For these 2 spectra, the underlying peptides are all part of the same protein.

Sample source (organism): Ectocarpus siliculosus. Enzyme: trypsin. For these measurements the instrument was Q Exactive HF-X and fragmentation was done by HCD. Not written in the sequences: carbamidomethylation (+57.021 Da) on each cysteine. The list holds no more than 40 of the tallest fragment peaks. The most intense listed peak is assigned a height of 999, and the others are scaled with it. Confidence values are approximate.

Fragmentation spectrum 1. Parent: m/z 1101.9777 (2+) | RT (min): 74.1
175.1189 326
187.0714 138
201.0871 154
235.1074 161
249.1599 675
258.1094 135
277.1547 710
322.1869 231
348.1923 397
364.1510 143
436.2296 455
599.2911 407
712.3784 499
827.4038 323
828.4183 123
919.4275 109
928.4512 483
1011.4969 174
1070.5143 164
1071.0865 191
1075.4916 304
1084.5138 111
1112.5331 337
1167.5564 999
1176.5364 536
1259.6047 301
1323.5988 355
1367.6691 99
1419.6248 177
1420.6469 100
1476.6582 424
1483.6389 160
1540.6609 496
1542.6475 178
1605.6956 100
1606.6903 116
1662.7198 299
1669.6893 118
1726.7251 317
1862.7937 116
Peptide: LYAEGEGCFTM[Oxidation]TDLYNFR (prob. 99%)
Identified fragments:
175.1189: y1
187.0714: internal EG
201.0871: internal AE
235.1074: internal YA
249.1599: a2
258.1094: internal AEG
277.1547: b2
322.1869: y2
348.1923: b3
364.1510: internal YAE
436.2296: y3
599.2911: y4
712.3784: y5
827.4038: y6
928.4512: y7
1075.4916: y8
1112.5331: y9-CH4SO
1176.5364: y9
1259.6047: y10-CH4SO
1323.5988: y10
1476.6582: y12-CH4SO
1483.6389: y11
1540.6609: y12
1605.6956: y13-CH4SO
1606.6903: y13-CH4SO isotope
1662.7198: y14-CH4SO
1669.6893: y13
1726.7251: y14
1862.7937: y16-CH4SO

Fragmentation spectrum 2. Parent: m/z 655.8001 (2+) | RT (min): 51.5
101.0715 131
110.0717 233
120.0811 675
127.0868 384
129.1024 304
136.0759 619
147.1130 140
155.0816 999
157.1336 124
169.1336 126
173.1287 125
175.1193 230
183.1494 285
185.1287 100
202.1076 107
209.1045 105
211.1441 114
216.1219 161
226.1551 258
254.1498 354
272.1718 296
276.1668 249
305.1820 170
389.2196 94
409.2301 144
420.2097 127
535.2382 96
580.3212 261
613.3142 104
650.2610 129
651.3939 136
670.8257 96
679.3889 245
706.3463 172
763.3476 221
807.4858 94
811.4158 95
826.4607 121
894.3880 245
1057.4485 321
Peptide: GPVYMLDDDGTK (prob. 99%)
Identified fragments:
127.0868: a2
129.1024: y1-H2O
136.0759: imm Y
147.1130: y1
155.0816: b2
226.1551: a3
254.1498: b3
305.1820: y3
420.2097: y4
535.2382: y5
650.2610: y6
763.3476: y7
894.3880: y8
1057.4485: y9

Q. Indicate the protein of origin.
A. Mannuronan C-5-epimerase 4 (MEP4, D8LC73).

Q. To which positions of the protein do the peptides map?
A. LYAEGEGCFTMTDLYNFR (442-459), GPVYMLDDDGTK (469-480).

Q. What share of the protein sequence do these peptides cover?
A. The covered part amounts to 30 of 885 residues (3%).